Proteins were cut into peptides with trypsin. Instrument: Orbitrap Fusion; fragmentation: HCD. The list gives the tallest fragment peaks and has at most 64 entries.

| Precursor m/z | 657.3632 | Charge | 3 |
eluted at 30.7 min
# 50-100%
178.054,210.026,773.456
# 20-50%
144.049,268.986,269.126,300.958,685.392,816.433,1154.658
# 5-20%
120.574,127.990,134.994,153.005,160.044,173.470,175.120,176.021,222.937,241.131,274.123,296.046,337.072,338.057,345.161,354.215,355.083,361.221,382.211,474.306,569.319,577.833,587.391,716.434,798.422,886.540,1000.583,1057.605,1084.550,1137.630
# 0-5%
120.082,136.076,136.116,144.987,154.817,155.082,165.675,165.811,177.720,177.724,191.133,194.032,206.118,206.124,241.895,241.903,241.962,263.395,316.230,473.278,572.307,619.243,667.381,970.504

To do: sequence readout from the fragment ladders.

Converting the precursor at m/z 657.3632 (3+) to neutral mass gives 1969.068 Da.

Series: y; read from: C-terminus; start: water plus a proton (19.018):
y1 175.120: +156.102 = R
y3 361.221: +186.101 = a mass that would fit S + V
y4 474.306: +113.085 = L/I
y5 587.391: +113.085 = L/I
y6 716.434: +129.043 = E
y7 773.456: +57.022 = G
y8 886.540: +113.084 = L/I
y9 1000.583: +114.043 = N
y10 1057.605: +57.022 = G
y11 1154.658: +97.053 = P
From the last y ion to the intact peptide (MH+): 815.42 = an unresolved gap

b ions: N-terminus first, starting mass one proton (1.007):
b(n) 572.307: +571.300 = an unresolved gap
b(n) 685.392: +113.085 = L/I
b(n) 816.433: +131.041 = M
b(n) 970.504: +154.071 = a mass that would fit G + P
b(n) 1084.550: +114.046 = N

From these steps alone: [571.300 Da]LMPGNLGELL[186.101 Da]R. Leu and Ile weigh the same, so both are written L.

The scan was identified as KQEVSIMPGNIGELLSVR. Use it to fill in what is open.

The gap of 571.300 is KQEVS, calculated 571.297.
The gap of 186.101 is SV, calculated 186.100.
The peptide's calculated mass is 1969.067 Da.

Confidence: near certain
What each peak is:
mz,ion
155.082,int. PG
175.120,y1
269.126,int. PGN
361.221,y3
382.211,int. PGNI
474.306,y4
569.319,y11-NH3^2+
572.307,b5
577.833,y11^2+
587.391,y5
667.381,b6-H2O
685.392,b6
716.434,y6
773.456,y7
798.422,b7-H2O
816.433,b7
886.540,y8
970.504,b9
1000.583,y9
1057.605,y10
1084.550,b10
1137.630,y11-NH3
1154.658,y11